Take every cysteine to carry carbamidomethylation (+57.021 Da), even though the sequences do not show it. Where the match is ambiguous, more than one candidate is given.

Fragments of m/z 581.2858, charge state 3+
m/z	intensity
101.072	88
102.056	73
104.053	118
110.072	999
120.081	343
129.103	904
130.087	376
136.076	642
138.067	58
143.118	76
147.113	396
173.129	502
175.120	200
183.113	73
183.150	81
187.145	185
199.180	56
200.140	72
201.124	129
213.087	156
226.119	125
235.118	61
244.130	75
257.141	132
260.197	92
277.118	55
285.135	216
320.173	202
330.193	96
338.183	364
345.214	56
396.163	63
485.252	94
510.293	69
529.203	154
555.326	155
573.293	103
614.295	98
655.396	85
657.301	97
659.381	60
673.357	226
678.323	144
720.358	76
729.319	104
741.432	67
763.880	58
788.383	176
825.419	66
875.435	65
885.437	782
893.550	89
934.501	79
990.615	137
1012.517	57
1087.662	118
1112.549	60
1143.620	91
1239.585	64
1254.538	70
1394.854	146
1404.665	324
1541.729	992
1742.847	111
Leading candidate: SLHFEDKPDYSYLK (0.99)
Explained intensity: 73%
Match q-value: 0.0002
Annotated peaks: {"y1": 147.113, "y2": 260.197, "y4": 510.293, "y5": 673.357, "y6": 788.383, "y7": 885.437, "y11": 1404.665, "y12": 1541.729, "b2": 201.124, "b3": 338.183, "b4": 485.252, "b5": 614.295, "b6": 729.319, "y1-18": 129.103, "y1-17": 130.087, "y10-18": 1239.585, "b2-18": 183.113, "b3-18": 320.173, "a2": 173.129, "int(PD)": 213.087, "int(DK)": 244.130, "int(HF-28)": 257.141, "int(FE)": 277.118, "int(HF)": 285.135, "int(HFED)": 529.203, "imm(E)": 102.056, "imm(H)": 110.072, "imm(F)": 120.081, "imm(Y)": 136.076}

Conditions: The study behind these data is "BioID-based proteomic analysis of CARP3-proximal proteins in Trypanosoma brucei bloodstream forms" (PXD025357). Organism: Trypanosoma brucei. Conditions of this sample: material: cells; time: bloodstream form. The protease used was trypsin. The instrument was Q Exactive. Processing: isotope clusters collapsed and converted to charge 1; other peaks left as measured.